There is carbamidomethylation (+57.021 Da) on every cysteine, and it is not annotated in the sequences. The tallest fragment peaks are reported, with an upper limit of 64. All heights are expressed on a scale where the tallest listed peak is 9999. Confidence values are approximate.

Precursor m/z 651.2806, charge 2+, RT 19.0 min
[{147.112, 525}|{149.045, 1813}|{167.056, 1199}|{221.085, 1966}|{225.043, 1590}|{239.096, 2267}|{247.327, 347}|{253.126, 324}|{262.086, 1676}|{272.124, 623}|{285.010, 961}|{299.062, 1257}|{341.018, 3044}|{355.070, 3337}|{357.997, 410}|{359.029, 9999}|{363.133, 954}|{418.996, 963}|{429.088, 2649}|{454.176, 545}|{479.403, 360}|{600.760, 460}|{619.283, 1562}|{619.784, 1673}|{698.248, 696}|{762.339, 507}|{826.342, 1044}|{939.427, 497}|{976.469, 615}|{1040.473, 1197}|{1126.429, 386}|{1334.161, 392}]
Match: TCTLKEDM[Oxidation]CK
Probability: 0.99
Runners-up: n/a
Modifications: oxidation on M8 | Molecular formula: C50H88N14O20S3 | Calculated mass: 1300.5461 Da | Precursor mass error: +0.4 ppm | Explained intensity: 26% | Bonds covered: 7 of 9 | Neutral mass: 1300.547 Da
Fragment annotation:
147.112: y1
454.176: y3
698.248: y5
826.342: y6
939.427: y7
1040.473: y8
600.760: y9++
262.086: b2
363.133: b3
762.339: y6-CH4SO
976.469: y8-CH4SO
619.283: precursor-CH4SO++
619.784: precursor-CH4SO++ 13C

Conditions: The sample was sourced from Entamoeba histolytica HM-1:IMSS. Sample details: strain: HM-1:IMSS; material: trophozoites; genotype: empty vector (pEhEx-HA mock); treatment: DSP crosslinking; medium: BIS medium; extract: anti-HA co-immunoprecipitation eluate. For digestion, trypsin was used. The spectra were recorded on Orbitrap Fusion Lumos.